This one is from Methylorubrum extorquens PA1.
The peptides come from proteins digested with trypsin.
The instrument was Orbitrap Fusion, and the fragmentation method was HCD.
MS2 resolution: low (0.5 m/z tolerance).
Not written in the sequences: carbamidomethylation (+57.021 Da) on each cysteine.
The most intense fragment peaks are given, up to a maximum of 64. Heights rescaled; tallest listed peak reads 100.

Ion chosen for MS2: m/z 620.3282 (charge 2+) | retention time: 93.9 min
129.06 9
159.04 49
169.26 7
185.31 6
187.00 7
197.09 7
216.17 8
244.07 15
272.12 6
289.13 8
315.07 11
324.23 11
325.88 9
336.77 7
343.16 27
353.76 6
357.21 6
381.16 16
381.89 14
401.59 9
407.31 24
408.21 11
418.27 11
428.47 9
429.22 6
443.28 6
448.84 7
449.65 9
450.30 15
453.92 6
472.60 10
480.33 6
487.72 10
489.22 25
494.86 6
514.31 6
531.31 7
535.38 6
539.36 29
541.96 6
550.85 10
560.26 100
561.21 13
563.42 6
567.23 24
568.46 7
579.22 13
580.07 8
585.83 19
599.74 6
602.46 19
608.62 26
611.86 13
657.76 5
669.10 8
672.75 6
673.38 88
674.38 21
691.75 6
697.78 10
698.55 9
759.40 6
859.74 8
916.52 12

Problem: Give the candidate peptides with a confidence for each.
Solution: [-17.0265]-QIVGWIAAEGGR (very high)

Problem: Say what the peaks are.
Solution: y6+ 560.26, y7+ 673.38, imm W 159.04, a5+ 539.36, y5+ 489.22, b5+ 567.23, y7+ isotope 674.38, b4+ 381.16, y6+ isotope 561.21, y9+ 916.52, b3+ 324.23, y4+ 418.27, y3+ 289.13, a2+ 197.09, y3-NH3+ 272.12

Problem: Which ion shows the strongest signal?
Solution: m/z 560.26: y6+, the last 6 residues (AAEGGR), charge 1+.

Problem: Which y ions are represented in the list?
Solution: y3, y4, y5, y6, y7 and y9.

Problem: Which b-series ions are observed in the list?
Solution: b3, b4 and b5.